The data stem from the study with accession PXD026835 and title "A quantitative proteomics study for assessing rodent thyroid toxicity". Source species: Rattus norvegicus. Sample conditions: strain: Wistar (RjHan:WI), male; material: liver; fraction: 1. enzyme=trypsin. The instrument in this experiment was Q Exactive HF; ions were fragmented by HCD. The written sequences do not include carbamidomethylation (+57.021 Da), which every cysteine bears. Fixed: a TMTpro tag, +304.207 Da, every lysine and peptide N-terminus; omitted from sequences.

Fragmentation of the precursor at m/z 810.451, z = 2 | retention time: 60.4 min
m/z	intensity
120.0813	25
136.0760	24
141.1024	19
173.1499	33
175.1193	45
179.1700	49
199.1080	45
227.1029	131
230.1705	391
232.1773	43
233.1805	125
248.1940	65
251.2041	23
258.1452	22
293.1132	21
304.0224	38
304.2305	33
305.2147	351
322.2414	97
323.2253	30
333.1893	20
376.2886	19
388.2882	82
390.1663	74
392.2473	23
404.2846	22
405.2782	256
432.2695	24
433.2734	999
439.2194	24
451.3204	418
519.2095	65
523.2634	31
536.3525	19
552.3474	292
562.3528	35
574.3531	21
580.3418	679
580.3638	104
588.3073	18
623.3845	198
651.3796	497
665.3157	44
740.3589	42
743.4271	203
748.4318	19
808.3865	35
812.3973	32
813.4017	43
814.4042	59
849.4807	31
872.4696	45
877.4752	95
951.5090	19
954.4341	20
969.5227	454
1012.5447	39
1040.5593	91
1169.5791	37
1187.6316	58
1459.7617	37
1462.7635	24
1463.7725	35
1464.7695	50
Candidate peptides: {"QFAPEYEK": "very high, 99%"}
Modified residues: only the fixed ones | Formula: C63[13C]14H116N12[15N]4O21 | Explained intensity: 75% | Bond coverage: 7 of 7 | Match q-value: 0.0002 | From protein: Protein disulfide-isomerase A4 (Pdia4, P38659) | Protein positions: 94-101 | Neutral mass: 1618.887 Da
Marked peaks: 451.3204 is y(1); 580.3638 is y(2); 743.4271 is y(3); 872.4696 is y(4); 969.5227 is y(5); 1040.5593 is y(6); 1187.6316 is y(7); 433.2734 is b(1); 580.3418 is b(2); 651.3796 is b(3); 748.4318 is b(4); 877.4752 is b(5); 1169.5791 is b(7); 562.3528 is y(2)-H2O; 951.5090 is y(5)-H2O; 405.2782 is a(1); 552.3474 is a(2); 623.3845 is a(3); 849.4807 is a(5); 199.1080 is PE-CO internal; 227.1029 is PE internal; 293.1132 is EY internal; 390.1663 is PEY internal; 519.2095 is PEYE internal; 120.0813 is imm. F; 136.0760 is imm. Y; 305.2147 is tag ion